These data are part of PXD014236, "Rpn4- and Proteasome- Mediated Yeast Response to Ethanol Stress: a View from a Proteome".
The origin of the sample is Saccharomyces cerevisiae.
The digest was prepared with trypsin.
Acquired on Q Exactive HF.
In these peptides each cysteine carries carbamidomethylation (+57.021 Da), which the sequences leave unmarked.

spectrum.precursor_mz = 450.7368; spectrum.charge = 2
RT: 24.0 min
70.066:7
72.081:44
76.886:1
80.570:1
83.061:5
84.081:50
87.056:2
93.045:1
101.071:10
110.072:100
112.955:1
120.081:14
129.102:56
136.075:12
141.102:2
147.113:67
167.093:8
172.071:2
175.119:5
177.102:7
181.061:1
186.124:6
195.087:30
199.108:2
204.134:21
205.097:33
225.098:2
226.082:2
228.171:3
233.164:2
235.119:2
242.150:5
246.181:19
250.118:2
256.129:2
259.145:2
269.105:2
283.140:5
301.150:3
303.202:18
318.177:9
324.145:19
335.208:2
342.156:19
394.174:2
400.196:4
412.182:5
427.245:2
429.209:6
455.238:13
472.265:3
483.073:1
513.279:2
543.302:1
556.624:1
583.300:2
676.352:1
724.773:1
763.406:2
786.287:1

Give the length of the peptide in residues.
A total of 8 residues.

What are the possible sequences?
HGFLQNGK, probability 99%

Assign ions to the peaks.
147.113	y1
204.134	y2
318.177	y3
763.406	y7
195.087	b2
342.156	b3
455.238	b4
583.300	b5
129.102	y1-H2O
186.124	y2-H2O
301.150	y3-NH3
429.209	y4-NH3
324.145	b3-H2O
167.093	a2
427.245	a4
172.071	NG internal
177.102	GF-CO internal
205.097	GF internal
242.150	LQ internal
84.081	imm. K-NH3
87.056	imm. N
101.071	imm. Q
110.072	imm. H
120.081	imm. F

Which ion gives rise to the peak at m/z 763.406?
The m/z 763.406 peak is y7, meaning the last 7 residues (GFLQNGK), charge 1+.

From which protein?
Family of serine hydrolases 1 (FSH1, P38777), residues 12 to 19.

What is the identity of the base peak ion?
The peak at m/z 110.072 is assigned to imm. H, which represents the immonium ion of histidine.